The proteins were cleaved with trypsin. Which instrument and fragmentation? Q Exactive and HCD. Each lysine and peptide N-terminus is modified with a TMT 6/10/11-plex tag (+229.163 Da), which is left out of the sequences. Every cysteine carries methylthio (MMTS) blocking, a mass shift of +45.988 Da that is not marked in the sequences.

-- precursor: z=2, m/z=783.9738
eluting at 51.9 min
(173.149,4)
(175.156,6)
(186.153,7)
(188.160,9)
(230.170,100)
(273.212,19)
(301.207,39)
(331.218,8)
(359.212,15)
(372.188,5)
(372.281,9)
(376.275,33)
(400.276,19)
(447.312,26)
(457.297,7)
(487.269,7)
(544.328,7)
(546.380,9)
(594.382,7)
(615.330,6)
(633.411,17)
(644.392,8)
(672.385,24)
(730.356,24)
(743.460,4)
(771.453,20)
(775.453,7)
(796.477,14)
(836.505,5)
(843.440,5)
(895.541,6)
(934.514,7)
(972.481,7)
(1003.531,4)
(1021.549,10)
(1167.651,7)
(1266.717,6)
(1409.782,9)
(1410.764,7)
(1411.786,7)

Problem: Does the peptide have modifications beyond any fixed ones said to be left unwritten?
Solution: No modifications to list.

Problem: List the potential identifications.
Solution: AVGSQVYSVAK, high, 90%

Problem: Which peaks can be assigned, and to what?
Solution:
ion	m/z
y1	376.28
y2	447.31
y3	546.38
y4	633.41
y5	796.48
y6	895.54
y9	1167.65
y10	1266.72
b1	301.21
b2	400.28
b3	457.30
b4	544.33
b5	672.39
b6	771.45
b7	934.51
b8	1021.55
b8-H2O	1003.53
a1	273.21
a2	372.28
a5	644.39
a6	743.46
precursor-NH3²⁺	775.45
internal VGSQ	372.19
cleaved tag	230.17

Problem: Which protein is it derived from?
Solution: Phosphoglucomutase 5 (PGM5, A0A5F9DE84), residues 465 to 475.

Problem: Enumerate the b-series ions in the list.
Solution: b1, b2, b3, b4, b5, b6, b7 and b8.